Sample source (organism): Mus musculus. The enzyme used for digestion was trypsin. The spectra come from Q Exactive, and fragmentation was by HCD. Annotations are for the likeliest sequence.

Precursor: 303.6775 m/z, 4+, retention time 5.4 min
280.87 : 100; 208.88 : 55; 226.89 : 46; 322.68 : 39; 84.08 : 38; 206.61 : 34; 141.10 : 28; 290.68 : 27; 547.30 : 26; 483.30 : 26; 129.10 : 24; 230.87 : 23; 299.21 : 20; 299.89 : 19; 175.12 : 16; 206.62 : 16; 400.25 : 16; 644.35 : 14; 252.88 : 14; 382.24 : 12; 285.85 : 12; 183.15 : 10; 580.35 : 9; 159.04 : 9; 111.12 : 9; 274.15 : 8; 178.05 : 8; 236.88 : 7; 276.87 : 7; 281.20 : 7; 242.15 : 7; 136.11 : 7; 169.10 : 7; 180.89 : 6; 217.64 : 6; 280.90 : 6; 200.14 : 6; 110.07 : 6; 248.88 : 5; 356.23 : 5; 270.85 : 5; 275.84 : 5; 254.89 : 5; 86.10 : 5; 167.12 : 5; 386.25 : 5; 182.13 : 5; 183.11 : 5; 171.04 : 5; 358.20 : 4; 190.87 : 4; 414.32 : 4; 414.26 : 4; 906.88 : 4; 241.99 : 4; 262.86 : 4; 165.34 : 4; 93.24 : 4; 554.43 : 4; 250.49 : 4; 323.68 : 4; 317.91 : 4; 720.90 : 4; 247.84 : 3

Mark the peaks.
84.08 is immonium K-NH3; 141.10 is b3-H2O²⁺; 175.12 is y1; 182.13 is b2-H2O; 183.11 is b2-NH3; 200.14 is b2; 242.15 is y4-CH4SO²⁺; 274.15 is y4²⁺; 281.20 is b3-H2O; 290.68 is y5-CH4SO²⁺; 299.21 is b3; 322.68 is y5²⁺; 358.20 is y6²⁺; 382.24 is b4-H2O; 386.25 is y3-CH4SO; 400.25 is b4; 483.30 is y4-CH4SO; 547.30 is y4; 580.35 is y5-CH4SO; 644.35 is y5

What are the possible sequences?
KAVTPAPPM(+15.99)KR
ID confidence: near certain

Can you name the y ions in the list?
y1, y4, y5 and y6.

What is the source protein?
NADH dehydrogenase [ubiquinone] 1 alpha subcomplex subunit 7 (Ndufa7, Q9Z1P6), residues 93 to 103.